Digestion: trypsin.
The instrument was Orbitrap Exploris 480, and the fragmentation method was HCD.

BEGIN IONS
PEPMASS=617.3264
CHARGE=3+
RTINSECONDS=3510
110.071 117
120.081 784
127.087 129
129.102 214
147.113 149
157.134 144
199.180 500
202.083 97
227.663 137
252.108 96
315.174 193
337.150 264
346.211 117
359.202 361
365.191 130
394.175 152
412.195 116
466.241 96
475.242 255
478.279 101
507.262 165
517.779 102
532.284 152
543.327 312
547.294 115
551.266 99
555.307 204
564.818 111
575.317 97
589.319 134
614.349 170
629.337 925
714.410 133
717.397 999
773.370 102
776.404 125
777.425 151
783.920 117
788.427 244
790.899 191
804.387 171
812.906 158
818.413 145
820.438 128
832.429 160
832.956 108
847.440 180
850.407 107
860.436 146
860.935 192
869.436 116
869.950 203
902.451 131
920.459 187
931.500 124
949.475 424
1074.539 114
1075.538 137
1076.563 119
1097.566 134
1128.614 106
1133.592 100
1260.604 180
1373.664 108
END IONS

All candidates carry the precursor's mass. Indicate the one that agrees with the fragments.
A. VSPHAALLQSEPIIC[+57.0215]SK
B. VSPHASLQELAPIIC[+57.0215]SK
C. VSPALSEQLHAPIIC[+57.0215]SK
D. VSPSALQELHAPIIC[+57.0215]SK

Result: B, VSPHASLQELAPIIC[+57.0215]SK. Matched b and y ions: 7 for A, 11 for B, 9 for C and 9 for D.

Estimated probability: 0.90
What each peak is:
110.071,imm H
129.102,y1-H2O
147.113,y1
359.202,y6++
394.175,y3
466.241,b9-H2O++
475.242,b9++
507.262,y4
717.397,y6
783.920,y14++
788.427,y7
820.438,b8
949.475,b9
1133.592,b11